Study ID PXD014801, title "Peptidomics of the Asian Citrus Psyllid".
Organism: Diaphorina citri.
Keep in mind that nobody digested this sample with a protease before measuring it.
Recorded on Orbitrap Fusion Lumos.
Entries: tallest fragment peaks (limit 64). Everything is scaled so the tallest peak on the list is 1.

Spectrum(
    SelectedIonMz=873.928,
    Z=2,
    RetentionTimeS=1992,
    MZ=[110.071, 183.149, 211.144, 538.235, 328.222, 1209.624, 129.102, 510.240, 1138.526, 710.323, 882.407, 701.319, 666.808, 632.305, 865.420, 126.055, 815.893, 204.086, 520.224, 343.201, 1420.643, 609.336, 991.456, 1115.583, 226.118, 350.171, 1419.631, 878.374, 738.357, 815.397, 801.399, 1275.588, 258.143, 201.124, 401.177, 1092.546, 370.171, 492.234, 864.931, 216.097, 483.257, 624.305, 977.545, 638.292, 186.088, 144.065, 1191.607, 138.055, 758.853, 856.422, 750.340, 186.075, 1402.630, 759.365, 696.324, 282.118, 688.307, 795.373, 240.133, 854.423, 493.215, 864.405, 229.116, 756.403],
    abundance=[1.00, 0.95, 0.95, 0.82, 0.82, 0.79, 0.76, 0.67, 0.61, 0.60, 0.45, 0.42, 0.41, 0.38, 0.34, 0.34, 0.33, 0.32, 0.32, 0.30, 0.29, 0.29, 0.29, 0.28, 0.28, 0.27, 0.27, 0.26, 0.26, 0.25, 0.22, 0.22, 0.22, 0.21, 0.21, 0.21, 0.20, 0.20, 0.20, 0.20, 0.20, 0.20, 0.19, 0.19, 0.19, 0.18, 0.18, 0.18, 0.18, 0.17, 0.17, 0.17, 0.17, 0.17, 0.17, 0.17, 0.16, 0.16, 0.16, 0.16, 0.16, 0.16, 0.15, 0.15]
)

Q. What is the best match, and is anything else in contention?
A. GQNTHPNEIFHGSPIV
Match confidence: 99%
Close rivals: none found

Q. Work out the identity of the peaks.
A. 110.071 immonium H | 183.149 int PI-CO | 186.088 b2 | 211.144 int PI | 216.097 int NT | 282.118 b3-H2O | 328.222 y3 | 401.177 b4 | 510.240 a5 | 520.224 b5-H2O | 538.235 b5 | 609.336 y6 | 638.292 b11^2 | 666.808 b12^2 | 701.319 b13-H2O^2 | 710.323 b13^2 | 738.357 int PNEIFH | 750.340 b14-NH3^2 | 756.403 y7 | 758.853 b14^2 | 815.397 b15^2 | 815.893 b15^2+i | 864.931 precursor-H2O^2 | 865.420 precursor-NH3^2 | 878.374 b8 | 991.456 b9 | 1138.526 b10 | 1191.607 y11-H2O | 1209.624 y11 | 1275.588 b11 | 1419.631 b13 | 1420.643 b13+i

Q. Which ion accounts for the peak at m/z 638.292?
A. m/z 638.292 = b11^2; the first 11 residues (GQNTHPNEIFH), charge 2+.

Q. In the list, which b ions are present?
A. b2, b4, b5, b8, b9, b10, b11, b12, b13, b14 and b15.

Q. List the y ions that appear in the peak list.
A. y3, y6, y7 and y11.